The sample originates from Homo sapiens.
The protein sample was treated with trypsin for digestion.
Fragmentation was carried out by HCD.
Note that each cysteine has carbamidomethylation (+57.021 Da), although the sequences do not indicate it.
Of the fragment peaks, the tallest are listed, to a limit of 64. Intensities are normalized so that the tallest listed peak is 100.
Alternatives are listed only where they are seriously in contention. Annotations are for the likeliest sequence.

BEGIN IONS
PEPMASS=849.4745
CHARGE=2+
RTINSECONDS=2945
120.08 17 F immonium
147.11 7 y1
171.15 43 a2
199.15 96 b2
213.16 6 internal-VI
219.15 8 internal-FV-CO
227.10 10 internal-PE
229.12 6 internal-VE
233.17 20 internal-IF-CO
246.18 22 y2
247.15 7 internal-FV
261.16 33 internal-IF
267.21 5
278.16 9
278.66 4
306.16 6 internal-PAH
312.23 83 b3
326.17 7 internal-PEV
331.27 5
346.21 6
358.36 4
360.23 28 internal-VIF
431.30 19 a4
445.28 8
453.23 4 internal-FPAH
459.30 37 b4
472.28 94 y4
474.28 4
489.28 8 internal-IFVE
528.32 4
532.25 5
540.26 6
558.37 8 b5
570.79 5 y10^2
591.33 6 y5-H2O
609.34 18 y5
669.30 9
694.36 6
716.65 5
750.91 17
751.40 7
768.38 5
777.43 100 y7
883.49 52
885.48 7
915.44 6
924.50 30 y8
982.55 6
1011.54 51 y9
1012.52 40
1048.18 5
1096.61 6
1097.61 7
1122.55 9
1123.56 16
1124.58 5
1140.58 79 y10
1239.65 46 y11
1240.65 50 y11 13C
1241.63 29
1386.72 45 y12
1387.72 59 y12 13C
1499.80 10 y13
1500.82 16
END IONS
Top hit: VVIFVESFPAHPEVK (very strong)
Molecular formula: C82H124N18O21; Monoisotopic mass: 1696.9188 Da; Precursor mass error: +9.2 ppm; Matched intensity: 77%; Backbone bonds with an ion: 11 of 14; Observed mass: 1696.934 Da; Order not shown by the fragments: P9-A10, P12-E13